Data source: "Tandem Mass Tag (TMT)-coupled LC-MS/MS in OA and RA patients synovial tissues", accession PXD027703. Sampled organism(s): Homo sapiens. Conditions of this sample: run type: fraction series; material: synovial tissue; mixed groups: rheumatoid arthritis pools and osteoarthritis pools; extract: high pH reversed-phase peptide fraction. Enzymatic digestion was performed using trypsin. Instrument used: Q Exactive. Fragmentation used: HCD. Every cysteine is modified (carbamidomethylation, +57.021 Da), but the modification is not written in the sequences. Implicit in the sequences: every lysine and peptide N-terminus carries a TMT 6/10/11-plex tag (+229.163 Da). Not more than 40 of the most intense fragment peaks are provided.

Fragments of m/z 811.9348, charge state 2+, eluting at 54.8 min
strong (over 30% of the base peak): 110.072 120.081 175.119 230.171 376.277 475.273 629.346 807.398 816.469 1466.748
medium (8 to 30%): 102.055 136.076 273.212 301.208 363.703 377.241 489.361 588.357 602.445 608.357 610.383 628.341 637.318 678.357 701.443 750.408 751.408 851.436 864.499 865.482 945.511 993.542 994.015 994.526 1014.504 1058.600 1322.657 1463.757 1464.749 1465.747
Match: ASSIIDELFQDR (very high, 99%)
Mods: only the fixed ones | Calculated mass: 1621.8514 Da | Error: +2.2 ppm | Intensity explained: 49% | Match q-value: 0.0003 | Protein match: Clusterin (CLU, P10909) | Residues: 183-194 | Protein's organism: Homo sapiens | Precursor neutral mass: 1621.855 Da
Assigned peaks: 102.055 [Imm-E]; 120.081 [Imm-F]; 175.119 [y1]; 230.171 [whole tag]; 273.212 [a1]; 301.208 [b1]; 475.273 [b3]; 588.357 [b4]; 678.357 [y5]; 701.443 [b5]; 807.398 [y6]; 816.469 [b6]; 945.511 [b7]; 1058.600 [b8]; 1322.657 [y11]